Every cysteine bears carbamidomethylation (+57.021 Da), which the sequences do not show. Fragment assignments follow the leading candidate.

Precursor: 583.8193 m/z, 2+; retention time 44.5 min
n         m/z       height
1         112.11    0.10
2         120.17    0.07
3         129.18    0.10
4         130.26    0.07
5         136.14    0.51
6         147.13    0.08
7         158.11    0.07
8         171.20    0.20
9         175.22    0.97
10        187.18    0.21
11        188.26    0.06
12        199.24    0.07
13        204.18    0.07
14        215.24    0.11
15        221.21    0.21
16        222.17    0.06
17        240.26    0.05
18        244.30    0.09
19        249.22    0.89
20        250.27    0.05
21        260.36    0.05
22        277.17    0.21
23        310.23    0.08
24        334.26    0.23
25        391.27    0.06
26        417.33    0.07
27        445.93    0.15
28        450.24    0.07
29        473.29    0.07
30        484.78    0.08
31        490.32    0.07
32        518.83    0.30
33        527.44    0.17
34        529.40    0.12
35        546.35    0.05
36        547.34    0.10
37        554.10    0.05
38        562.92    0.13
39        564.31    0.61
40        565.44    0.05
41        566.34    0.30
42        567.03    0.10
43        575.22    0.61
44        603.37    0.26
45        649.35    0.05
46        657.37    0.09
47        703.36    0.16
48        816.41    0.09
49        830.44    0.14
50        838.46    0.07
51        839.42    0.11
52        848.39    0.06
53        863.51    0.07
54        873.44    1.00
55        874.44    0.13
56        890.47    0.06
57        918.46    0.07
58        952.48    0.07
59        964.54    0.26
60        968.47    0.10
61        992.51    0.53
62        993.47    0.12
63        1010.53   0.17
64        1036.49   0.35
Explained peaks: 175.22 y1+, 564.31 y4+, 417.33 y6++, 890.47 y7+, 445.93 y7++, 527.44 y8++, 277.17 b2+, 334.26 b3+, 603.37 b5+, 863.51 b7+, 992.51 b8+, 158.11 y1-NH3+, 450.24 y3-NH3+, 546.35 y4-H2O+, 547.34 y4-NH3+, 703.36 y5-NH3+, 816.41 y6-NH3+, 873.44 y7-NH3+, 1036.49 y8-NH3+, 249.22 a2+, 964.54 a8+, 575.22 prec-H2O++, 136.14 Imm-Y, 565.44 y4+ M+1, 874.44 y7-NH3+ M+1, 993.47 b8+ M+1
Putative IDs: {"LYGLRPYER": "very high"}
Modifications: none
Elemental formula: C54H83N15O14
Mass error: -0.3 ppm
Backbone bonds with an ion: 6 of 8
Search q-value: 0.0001
From protein: Putative virion structural protein 24 (SPN3US_0255, G5DEZ8)
Position in protein: 246-254

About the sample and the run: Taxonomy: Salmonella phage SPN3US. Digestion of the proteins employed trypsin. What were the spectra measured on? Orbitrap Fusion Lumos. Fragment m/z values are accurate only to about 0.5.